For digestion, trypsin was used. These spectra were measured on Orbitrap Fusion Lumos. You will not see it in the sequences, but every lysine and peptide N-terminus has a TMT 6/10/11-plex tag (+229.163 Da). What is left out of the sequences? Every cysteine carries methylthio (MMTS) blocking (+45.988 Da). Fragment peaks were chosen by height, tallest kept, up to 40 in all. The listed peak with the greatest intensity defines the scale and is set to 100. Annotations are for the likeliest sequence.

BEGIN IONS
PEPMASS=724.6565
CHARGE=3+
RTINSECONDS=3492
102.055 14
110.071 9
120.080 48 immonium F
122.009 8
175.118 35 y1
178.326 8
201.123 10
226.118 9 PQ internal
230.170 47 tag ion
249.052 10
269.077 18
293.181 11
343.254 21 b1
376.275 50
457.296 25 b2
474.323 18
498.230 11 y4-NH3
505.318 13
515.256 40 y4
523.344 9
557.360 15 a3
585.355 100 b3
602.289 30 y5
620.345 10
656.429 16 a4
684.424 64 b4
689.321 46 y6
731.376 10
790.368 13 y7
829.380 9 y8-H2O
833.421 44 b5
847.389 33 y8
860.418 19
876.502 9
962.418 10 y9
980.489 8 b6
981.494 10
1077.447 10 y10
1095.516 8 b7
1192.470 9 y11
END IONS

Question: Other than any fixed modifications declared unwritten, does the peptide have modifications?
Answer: No reportable modification.

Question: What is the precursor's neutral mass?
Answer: Evaluating 3 × (m/z − 1.00728) gives 2170.948 Da.

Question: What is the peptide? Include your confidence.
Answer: LNQVCFDDDGTSSPQDR
Confidence: confident

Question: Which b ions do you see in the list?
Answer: b1, b2, b3, b4, b5, b6 and b7.

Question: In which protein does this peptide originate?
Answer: Nuclear pore complex protein Nup93 (Nup93, Q8BJ71), residues 418 to 434.

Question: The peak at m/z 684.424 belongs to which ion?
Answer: Peak at m/z 684.424, assigned b4: the first 4 residues (LNQV), charge 1+.

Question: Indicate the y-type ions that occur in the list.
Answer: y1, y4, y5, y6, y7, y8, y9, y10 and y11.